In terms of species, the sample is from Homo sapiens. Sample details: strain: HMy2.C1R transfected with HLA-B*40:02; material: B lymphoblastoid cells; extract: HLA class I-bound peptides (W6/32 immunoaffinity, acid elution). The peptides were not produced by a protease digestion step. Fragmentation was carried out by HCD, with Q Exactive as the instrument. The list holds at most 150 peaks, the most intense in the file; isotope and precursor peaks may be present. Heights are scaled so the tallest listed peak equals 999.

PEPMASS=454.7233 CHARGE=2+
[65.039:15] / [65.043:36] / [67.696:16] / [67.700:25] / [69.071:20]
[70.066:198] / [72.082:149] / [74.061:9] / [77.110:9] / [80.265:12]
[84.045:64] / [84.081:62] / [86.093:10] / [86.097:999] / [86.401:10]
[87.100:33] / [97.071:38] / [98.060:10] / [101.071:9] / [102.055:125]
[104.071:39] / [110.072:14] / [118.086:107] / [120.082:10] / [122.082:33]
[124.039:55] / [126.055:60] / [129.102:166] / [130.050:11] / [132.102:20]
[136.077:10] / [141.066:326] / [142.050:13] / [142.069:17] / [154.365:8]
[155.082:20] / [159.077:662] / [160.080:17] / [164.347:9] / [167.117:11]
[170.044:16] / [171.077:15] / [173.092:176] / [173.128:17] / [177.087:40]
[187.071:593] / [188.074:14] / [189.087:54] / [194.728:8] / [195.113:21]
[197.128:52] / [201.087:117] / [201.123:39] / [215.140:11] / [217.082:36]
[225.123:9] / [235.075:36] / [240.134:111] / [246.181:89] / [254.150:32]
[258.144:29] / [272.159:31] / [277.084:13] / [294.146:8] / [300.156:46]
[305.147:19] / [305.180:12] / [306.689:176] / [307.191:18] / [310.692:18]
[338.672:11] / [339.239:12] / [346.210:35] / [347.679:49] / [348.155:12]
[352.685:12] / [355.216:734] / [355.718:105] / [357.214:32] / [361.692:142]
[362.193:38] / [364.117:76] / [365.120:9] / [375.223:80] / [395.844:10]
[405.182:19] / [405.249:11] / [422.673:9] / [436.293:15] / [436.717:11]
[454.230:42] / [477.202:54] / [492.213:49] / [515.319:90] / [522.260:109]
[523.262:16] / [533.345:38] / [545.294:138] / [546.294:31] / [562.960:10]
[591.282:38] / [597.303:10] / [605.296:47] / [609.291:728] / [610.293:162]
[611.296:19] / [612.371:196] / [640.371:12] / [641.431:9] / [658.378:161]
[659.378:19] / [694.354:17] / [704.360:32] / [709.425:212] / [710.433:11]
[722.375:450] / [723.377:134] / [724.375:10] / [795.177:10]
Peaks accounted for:
72.082: imm. V
84.045: imm. E-H2O
84.081: imm. K-NH3
86.097: imm. L/I
87.100: imm. L/I+i
102.055: imm. E
118.086: y_1
159.077: a_2
160.080: a_2+i
173.128: int. IS-CO
187.071: b_2
188.074: b_2+i
201.123: int. IS
235.075: int. SM[+15.9949]
240.134: int. EK-H2O
246.181: y_2
258.144: int. EK
272.159: a_3
277.084: int. M[+15.9949]E
300.156: b_3
305.147: y_5²⁺
352.685: y_6-H2O²⁺
357.214: y_3-H2O
361.692: y_6²⁺
362.193: y_6²⁺+i
364.117: int. SM[+15.9949]E
365.120: int. SM[+15.9949]E+i
375.223: y_3
405.182: int. M[+15.9949]EK
477.202: int. EISM[+15.9949]
492.213: int. SM[+15.9949]EK
522.260: y_4
523.262: y_4+i
545.294: y_5-CH4SO
546.294: y_5-CH4SO+i
591.282: y_5-H2O
609.291: y_5
610.293: y_5+i
611.296: y_5+2i
658.378: y_6-CH4SO
659.378: y_6-CH4SO+i
704.360: y_6-H2O
722.375: y_6
723.377: y_6+i
724.375: y_6+2i
Hits:
- GEISM[+15.9949]EKV: 99%
Molecular formula: C37H65N9O15S
Calculated monoisotopic mass: 907.4321 Da
Mass error: -0.0 ppm
Explained intensity: 61%
Backbone bonds with an ion: 6 of 7
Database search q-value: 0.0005
Source protein: Microfibrillar-associated protein 1 (MFAP1, P55081)
Location: 27-34
Species: Homo sapiens
Measured neutral mass: 907.432 Da
Order not shown by the fragments: G1-E2
Probable second peptide in the scan: AEPPPIKSA [z=2] - y_2 177.087, b_2 201.087, y_3 305.180, y_5 515.319, y_6 612.371, y_7 709.425